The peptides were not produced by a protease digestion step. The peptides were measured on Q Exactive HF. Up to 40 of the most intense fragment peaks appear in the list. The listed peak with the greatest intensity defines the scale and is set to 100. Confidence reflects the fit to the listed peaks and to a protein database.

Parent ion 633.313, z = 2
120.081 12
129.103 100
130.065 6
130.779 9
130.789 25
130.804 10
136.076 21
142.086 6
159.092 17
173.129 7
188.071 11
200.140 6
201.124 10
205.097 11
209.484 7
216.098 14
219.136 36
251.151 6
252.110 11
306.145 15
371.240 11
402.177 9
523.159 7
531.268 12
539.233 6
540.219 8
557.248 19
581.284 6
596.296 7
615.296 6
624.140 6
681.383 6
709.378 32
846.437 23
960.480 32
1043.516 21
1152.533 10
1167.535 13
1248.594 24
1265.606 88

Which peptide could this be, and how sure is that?
1) KGWSHIHNTW [almost certain, 99%]

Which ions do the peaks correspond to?
159.092 = immonium W, 205.097 = y1, 306.145 = y2, 402.177 = y3-H2O, 531.268 = b9^2+, 539.233 = y4-H2O, 540.219 = y4-NH3, 557.248 = y4, 596.296 = b5, 681.383 = a6, 709.378 = b6, 846.437 = b7, 960.480 = b8, 1043.516 = b9-H2O

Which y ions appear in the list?
y1, y2 and y4.